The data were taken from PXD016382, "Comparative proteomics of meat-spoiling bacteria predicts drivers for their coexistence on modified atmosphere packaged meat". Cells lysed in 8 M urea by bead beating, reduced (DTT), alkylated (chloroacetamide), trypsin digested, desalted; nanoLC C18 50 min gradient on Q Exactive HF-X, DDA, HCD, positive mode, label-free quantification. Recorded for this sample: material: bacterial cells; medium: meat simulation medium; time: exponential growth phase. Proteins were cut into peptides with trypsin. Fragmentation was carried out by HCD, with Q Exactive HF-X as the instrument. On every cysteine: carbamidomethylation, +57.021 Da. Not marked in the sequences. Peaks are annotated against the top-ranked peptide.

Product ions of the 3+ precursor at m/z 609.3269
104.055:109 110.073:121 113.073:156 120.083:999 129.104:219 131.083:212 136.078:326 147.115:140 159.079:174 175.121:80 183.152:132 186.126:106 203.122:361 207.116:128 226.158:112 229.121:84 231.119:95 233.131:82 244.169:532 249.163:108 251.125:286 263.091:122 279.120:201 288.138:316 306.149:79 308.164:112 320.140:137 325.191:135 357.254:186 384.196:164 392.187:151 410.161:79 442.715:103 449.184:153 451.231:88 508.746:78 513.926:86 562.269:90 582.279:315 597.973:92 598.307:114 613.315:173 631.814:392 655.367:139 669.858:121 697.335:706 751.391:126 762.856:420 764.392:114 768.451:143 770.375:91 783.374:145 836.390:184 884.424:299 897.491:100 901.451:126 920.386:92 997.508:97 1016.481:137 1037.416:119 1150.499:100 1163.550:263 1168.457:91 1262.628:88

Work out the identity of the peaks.
175.121 y1+, 783.374 y6+, 392.187 y6++, 884.424 y7+, 442.715 y7++, 997.508 y8+, 613.315 y10++, 669.858 y11++, 751.391 y12++, 325.191 b3+, 308.164 b3-NH3+, 110.073 Imm-H, 136.078 Imm-Y

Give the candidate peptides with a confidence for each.
NPIYLDLITGNHWNR
Posterior probability: 99%
Likely also present: GVYSMQFDHYEEVPK (3+), giving 147.115 y1+, 244.169 y2+, 764.392 y6+, 901.451 y7+, 1016.481 y8+, 1163.550 y9+